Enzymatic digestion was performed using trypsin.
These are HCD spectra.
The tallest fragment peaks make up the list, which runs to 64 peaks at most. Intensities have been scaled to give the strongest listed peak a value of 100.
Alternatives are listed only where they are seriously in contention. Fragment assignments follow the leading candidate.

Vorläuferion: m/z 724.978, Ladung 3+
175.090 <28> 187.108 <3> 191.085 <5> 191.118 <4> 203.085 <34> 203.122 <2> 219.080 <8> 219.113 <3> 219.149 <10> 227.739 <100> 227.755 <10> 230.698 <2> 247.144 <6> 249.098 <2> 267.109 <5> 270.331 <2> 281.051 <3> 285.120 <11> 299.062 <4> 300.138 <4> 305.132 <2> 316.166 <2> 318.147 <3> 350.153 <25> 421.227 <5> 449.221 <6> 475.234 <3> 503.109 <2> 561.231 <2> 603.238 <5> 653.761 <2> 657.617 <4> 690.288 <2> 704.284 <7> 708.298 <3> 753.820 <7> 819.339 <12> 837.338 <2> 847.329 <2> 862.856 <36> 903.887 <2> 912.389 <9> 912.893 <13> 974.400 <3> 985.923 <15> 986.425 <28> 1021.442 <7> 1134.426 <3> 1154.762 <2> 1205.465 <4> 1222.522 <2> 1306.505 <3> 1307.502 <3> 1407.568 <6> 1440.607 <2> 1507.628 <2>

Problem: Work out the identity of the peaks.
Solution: 862.856: y14^2+ | 203.085: b2 | 986.425: y16^2+ 13C | 175.090: a2 | 350.153: b3 | 985.923: y16^2+ | 912.893: y15^2+ 13C | 285.120: y2 | 219.149: int(FV-CO) | 912.389: y15^2+ | 219.080: int(AM(ox)) | 1021.442: y17^2+ | 704.284: y11^2+ | 753.820: y12^2+ | 1407.568: y11 | 449.221: b4 | 247.144: int(FV) | 267.109: y2-H2O | 191.085: int(AM(ox)-CO) | 421.227: a4 | 603.238: y9^2+ | 657.617: y16^3+ | 1205.465: y9 | 191.118: int(AF-CO) | 1134.426: y8 | 1307.502: y10 13C | 974.400: y7 | 318.147: int(VAM(ox)) | 708.298: y5 | 1306.505: y10 | 219.113: int(AF) | 561.231: y4 | 653.761: y10^2+ | 837.338: y6 | 690.288: y5-H2O

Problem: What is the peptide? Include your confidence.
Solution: MAFVAM(ox)VTTAC(cam)HEFFEHE (confidence 99%)